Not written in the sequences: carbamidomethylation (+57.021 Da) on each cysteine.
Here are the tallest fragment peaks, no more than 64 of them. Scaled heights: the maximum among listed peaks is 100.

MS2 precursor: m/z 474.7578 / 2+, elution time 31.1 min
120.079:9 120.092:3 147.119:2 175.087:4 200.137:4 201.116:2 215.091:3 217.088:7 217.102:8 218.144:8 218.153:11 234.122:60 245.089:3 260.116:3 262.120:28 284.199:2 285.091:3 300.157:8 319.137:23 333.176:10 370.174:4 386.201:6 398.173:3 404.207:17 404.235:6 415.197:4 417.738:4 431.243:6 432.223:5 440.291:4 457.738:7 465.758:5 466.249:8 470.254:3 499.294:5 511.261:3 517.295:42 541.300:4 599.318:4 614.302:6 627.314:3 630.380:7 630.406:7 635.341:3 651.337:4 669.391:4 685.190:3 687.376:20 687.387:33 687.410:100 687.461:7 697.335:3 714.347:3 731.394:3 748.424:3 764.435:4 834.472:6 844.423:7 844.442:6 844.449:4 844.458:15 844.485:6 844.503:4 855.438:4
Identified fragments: 687.41: y7+, 234.12: a2+, 517.30: y5+, 262.12: b2+, 319.14: b3+, 404.21: y4+, 218.15: y2+, 333.18: y3+, 120.08: immonium F, 300.16: int LAD, 466.25: prec-NH3++, 630.38: y6+, 834.47: y8+, 386.20: y4-H2O+, 465.76: prec-H2O++, 432.22: b4+, 499.29: y5-H2O+, 415.20: b4-NH3+, 200.14: y2-H2O+, 417.74: y8++, 669.39: y7-H2O+, 599.32: b6-NH3+, 245.09: b2-NH3+, 714.35: b7-NH3+
Candidates, best first:
- NFGILADAK: almost certain, 99%
Chemical formula: C43H69N11O13 | Precursor error: -6.9 ppm | Matched intensity: 62% | Backbone bonds with an ion: 7 of 8 | Order not shown by the fragments: A8-K9

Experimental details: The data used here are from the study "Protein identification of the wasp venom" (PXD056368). The sample: organism: Vespa mandarinia; material: venom sac (female wasp); extract: acetone-precipitated protein, SDS-PAGE in-gel tryptic digest. The proteins were cleaved with trypsin. Instrument | TripleTOF 5600+.